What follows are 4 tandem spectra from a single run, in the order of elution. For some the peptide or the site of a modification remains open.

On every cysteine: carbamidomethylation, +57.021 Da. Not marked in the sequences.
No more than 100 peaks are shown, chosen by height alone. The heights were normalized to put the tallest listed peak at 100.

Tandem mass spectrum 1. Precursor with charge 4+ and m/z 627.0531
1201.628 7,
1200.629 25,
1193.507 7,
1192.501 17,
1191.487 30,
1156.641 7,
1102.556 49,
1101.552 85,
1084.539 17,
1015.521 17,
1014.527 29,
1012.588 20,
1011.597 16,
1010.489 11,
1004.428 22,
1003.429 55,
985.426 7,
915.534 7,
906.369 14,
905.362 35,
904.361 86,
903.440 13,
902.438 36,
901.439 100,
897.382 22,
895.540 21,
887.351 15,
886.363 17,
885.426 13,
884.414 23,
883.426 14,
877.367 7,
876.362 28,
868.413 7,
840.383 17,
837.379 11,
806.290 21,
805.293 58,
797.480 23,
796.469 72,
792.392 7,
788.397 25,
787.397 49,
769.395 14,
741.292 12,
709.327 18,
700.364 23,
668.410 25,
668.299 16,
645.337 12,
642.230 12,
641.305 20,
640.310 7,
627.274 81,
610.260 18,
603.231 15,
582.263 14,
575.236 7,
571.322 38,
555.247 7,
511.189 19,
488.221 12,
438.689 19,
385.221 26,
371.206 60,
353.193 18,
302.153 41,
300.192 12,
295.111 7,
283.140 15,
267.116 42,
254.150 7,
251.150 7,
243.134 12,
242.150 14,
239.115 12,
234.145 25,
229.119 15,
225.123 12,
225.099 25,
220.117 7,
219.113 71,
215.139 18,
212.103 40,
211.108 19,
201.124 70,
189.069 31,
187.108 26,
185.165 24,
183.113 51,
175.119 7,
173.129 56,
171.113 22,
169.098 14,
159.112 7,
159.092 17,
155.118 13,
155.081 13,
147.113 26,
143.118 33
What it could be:
* YMNGHSDVVMGLVSLNSESLHSK isolated at M+1, probability 99%
PTMs: none | Precursor neutral mass: 2504.183 Da (M+1 peak)
Ions assigned: 143.118 = internal GL-CO, 147.113 = y1, 159.112 = internal VS-CO, 169.098 = internal VS-H2O, 171.113 = internal GL, 173.129 = internal SL-CO, 183.113 = internal SL-H2O, 187.108 = internal VS, 189.069 = internal MG, 201.124 = internal SL, 225.099 = internal HS, 234.145 = y2, 251.150 = internal LH, 267.116 = a2, 295.111 = b2, 300.192 = internal LVS, 302.153 = internal MGL, 353.193 = y3-H2O, 371.206 = y3, 571.322 = y5, 575.236 = a5, 603.231 = b5, 700.364 = y6, 787.397 = y7, 788.397 = y7 13C, 805.293 = b7, 806.290 = b7 13C, 876.362 = a8, 877.367 = a8 13C, 883.426 = y8-H2O, 884.414 = y8-NH3, 886.363 = b8-H2O, 901.439 = y8, 902.438 = y8 13C, 903.440 = y8 13C2, 904.361 = b8, 905.362 = b8 13C, 906.369 = b8 13C2, 985.426 = b9-H2O, 1003.429 = b9, 1004.428 = b9 13C, 1014.527 = y9, 1084.539 = y10-NH3, 1101.552 = y10, 1102.556 = y10 13C, 1191.487 = b11, 1200.629 = y11, 1201.628 = y11 13C

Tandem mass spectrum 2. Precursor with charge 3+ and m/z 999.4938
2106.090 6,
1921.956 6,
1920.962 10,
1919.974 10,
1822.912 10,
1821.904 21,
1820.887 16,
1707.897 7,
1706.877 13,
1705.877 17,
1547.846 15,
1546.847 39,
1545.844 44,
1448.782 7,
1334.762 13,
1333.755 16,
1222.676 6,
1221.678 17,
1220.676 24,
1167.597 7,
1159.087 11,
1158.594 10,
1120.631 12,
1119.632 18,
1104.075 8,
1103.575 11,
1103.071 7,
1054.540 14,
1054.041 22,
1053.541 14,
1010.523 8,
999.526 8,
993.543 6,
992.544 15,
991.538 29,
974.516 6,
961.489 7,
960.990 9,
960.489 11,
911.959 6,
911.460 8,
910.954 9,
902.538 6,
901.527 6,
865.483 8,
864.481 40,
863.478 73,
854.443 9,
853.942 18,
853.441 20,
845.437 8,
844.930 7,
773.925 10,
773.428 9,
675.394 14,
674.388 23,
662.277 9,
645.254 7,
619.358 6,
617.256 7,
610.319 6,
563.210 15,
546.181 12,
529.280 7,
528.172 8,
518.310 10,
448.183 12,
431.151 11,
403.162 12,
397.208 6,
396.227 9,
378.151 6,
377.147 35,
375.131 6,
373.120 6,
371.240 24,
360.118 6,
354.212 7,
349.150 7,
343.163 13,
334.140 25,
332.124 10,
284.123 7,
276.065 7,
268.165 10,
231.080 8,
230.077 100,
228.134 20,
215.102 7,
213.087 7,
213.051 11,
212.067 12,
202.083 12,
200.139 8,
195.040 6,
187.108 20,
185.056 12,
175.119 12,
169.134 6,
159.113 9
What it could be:
* DNFADVQVSVVDCPDLTKQPFTFPVR isolated at M+2, probability 85%
* DNFADVQ(+0.98)VSVVDCPDLTKQPFTFPVR isolated at M+1, probability 15%
Either deamidation, or the instrument picked a heavier isotope.
PTMs: only the fixed ones | Precursor neutral mass: 2995.460 Da (M+2 peak)
Ions assigned (first sequence): 159.113 = internal VS-CO, 175.119 = y1, 187.108 = internal VS, 200.139 = internal VQ-CO, 202.083 = a2, 212.067 = b2-H2O, 213.051 = b2-NH3, 213.087 = internal PD, 215.102 = internal DV, 228.134 = internal VQ, 230.077 = b2, 231.080 = b2 13C, 276.065 = internal DC, 334.140 = internal FAD, 343.163 = internal DVQ, 349.150 = a3, 354.212 = y3-NH3, 360.118 = b3-NH3, 371.240 = y3, 373.120 = internal DCP, 375.131 = internal VDC, 377.147 = b3, 378.151 = b3 13C, 431.151 = b4-NH3, 448.183 = b4, 518.310 = y4, 546.181 = b5-NH3, 563.210 = b5, 619.358 = y5, 645.254 = b6-NH3, 662.277 = b6, 773.428 = y13++, 773.925 = y13++ 13C, 844.930 = y14-NH3++, 845.437 = y14-NH3++ 13C, 853.441 = y14++, 853.942 = y14++ 13C, 854.443 = y14++ 13C2, 863.478 = y7, 864.481 = y7 13C, 865.483 = y7 13C2, 910.954 = y15++, 911.460 = y15++ 13C, 911.959 = y15++ 13C2, 960.489 = y16++, 960.990 = y16++ 13C, 961.489 = y16++ 13C2, 974.516 = y8-NH3, 991.538 = y8, 992.544 = y8 13C, 993.543 = y8 13C2, 1053.541 = y18++, 1054.041 = y18++ 13C, 1054.540 = y18++ 13C2, 1103.071 = y19++, 1103.575 = y19++ 13C, 1104.075 = y19++ 13C2, 1119.632 = y9, 1120.631 = y9 13C, 1158.594 = y20-NH3++, 1159.087 = y20-NH3++ 13C, 1220.676 = y10, 1221.678 = y10 13C, 1222.676 = y10 13C2, 1333.755 = y11, 1334.762 = y11 13C, 1448.782 = y12, 1545.844 = y13, 1546.847 = y13 13C, 1547.846 = y13 13C2, 1705.877 = y14, 1706.877 = y14 13C, 1820.887 = y15, 1821.904 = y15 13C, 1822.912 = y15 13C2, 1919.974 = y16, 1920.962 = y16 13C, 1921.956 = y16 13C2, 2106.090 = y18

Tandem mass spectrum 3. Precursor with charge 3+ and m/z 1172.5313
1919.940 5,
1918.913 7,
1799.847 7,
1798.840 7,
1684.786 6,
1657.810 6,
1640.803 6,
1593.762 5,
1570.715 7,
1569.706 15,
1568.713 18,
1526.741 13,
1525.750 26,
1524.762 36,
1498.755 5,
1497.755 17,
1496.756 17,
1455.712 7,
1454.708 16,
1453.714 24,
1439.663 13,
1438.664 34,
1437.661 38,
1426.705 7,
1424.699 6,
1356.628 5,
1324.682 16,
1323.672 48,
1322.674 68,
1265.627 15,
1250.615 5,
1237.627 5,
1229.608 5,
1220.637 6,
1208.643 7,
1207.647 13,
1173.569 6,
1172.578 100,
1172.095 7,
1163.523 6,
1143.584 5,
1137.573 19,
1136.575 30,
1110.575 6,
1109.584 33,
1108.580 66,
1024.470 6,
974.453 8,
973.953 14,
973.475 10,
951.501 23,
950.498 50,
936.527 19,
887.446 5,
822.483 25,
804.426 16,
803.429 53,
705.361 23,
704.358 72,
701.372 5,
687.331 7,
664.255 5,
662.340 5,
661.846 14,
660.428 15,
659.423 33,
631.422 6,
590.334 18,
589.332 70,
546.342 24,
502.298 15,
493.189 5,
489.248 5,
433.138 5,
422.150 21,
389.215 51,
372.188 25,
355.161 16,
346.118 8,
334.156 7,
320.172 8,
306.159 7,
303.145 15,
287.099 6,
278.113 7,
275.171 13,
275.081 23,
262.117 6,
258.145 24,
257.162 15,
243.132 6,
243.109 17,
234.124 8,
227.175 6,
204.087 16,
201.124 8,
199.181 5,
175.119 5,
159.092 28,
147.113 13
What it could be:
* YRILLYNGDVDMACN(+0.98)FMGDEWFVDSLNQK isolated at M+1, probability 75%
* YRILLYNGDVDMACNFMGDEWFVDSLNQK isolated at M+2, probability 15%
Either deamidation, or the instrument picked a heavier isotope.
Precursor neutral mass: 3514.572 Da (M+1 peak)
Ions assigned (first sequence): 147.113 = y1, 159.092 = imm(W), 199.181 = internal IL-CO, 201.124 = internal SL, 227.175 = internal IL, 243.109 = internal NQ, 257.162 = y2-H2O, 258.145 = y2-NH3, 275.171 = y2, 278.113 = internal YN, 287.099 = internal NGD, 303.145 = b2-NH3, 306.159 = internal WF-CO, 320.172 = b2, 334.156 = internal WF, 372.188 = y3-NH3, 389.215 = y3, 433.138 = internal MGDE, 502.298 = y4, 546.342 = b4, 589.332 = y5, 590.334 = y5 13C, 659.423 = b5, 660.428 = b5 13C, 661.846 = b11++, 687.331 = y6-NH3, 704.358 = y6, 705.361 = y6 13C, 803.429 = y7, 804.426 = y7 13C, 822.483 = b6, 936.527 = b7, 950.498 = y8, 951.501 = y8 13C, 973.953 = b16++, 974.453 = b16++ 13C, 1108.580 = b9, 1109.584 = b9 13C, 1136.575 = y9, 1137.573 = y9 13C, 1207.647 = b10, 1208.643 = b10 13C, 1265.627 = y10, 1322.674 = b11, 1323.672 = b11 13C, 1324.682 = b11 13C2, 1437.661 = y12, 1438.664 = y12 13C, 1439.663 = y12 13C2, 1453.714 = b12, 1454.708 = b12 13C, 1455.712 = b12 13C2, 1496.756 = a13, 1497.755 = a13 13C, 1498.755 = a13 13C2, 1524.762 = b13, 1568.713 = y13, 1569.706 = y13 13C, 1570.715 = y13 13C2, 1684.786 = b14

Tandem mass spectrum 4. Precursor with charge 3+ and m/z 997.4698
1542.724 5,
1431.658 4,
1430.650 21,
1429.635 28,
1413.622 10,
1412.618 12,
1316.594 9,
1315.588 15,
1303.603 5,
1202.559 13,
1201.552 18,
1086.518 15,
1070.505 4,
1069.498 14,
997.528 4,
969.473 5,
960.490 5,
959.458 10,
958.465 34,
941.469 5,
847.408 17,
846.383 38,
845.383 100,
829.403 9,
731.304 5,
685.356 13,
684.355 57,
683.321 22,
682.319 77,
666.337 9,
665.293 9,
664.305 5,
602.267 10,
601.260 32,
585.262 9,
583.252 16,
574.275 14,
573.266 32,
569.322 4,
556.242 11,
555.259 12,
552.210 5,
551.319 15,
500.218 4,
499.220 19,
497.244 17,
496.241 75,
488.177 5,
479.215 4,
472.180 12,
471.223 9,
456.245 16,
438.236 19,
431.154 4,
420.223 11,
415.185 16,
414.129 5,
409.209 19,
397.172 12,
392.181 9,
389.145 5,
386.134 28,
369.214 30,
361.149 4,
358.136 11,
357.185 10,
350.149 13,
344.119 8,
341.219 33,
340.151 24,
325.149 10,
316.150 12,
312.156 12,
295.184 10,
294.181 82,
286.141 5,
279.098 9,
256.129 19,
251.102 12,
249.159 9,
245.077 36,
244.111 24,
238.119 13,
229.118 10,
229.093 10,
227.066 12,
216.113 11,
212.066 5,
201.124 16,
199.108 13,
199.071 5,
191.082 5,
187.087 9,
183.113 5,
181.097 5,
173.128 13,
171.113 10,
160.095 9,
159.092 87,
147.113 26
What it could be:
* EDLGWPTGLSIDYLNNDQIYWSDFK isolated at M+1, probability 99%
PTMs: none | Precursor neutral mass: 2989.388 Da (M+1 peak)
Ions assigned: 147.113 = y1, 159.092 = imm(W), 160.095 = imm(W) 13C, 171.113 = internal LG, 173.128 = internal LS-CO, 181.097 = internal PT-H2O, 183.113 = internal LS-H2O, 199.108 = internal PT, 201.124 = internal LS, 227.066 = b2-H2O, 229.093 = internal NN, 229.118 = internal DL, 238.119 = internal PTG-H2O, 245.077 = b2, 251.102 = internal DY-CO, 256.129 = internal PTG, 279.098 = internal DY, 286.141 = internal DLG, 294.181 = y2, 295.184 = y2 13C, 316.150 = internal SID, 340.151 = b3-H2O, 344.119 = internal NND, 350.149 = internal YW, 358.136 = internal NDQ, 369.214 = internal PTGL, 389.145 = internal WSD, 392.181 = y3-NH3, 397.172 = b4-H2O, 409.209 = y3, 415.185 = b4, 456.245 = internal PTGLS, 471.223 = y7-NH3++, 472.180 = internal NNDQ, 479.215 = y4-NH3, 496.241 = y4, 497.244 = y4 13C, 552.210 = internal YWSD, 573.266 = a5, 583.252 = b5-H2O, 601.260 = b5, 602.267 = b5 13C, 664.305 = y5-H2O, 665.293 = y5-NH3, 682.319 = y5, 683.321 = y5 13C, 845.383 = y6, 846.383 = y6 13C, 941.469 = a9, 958.465 = y7, 969.473 = b9, 1069.498 = y8-NH3, 1070.505 = y8-NH3 13C, 1086.518 = y8, 1201.552 = y9, 1202.559 = y9 13C, 1315.588 = y10, 1316.594 = y10 13C, 1412.618 = y11-NH3, 1413.622 = y11-NH3 13C, 1429.635 = y11, 1430.650 = y11 13C, 1431.658 = y11 13C2, 1542.724 = y12

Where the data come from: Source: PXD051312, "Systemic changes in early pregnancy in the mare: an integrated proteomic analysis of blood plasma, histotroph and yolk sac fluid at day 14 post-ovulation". The sample originates from Equus caballus. The study examines systemic proteome changes in early equine pregnancy by comparing blood plasma from pregnant and non-pregnant Thoroughbred mares at day 14 after ovulation. Plasma results were aligned with proteomes of uterine fluid (histotroph) and conceptus yolk sac fluid from 14-day pregnant mares. Proteolysis: trypsin. Fragmentation: HCD.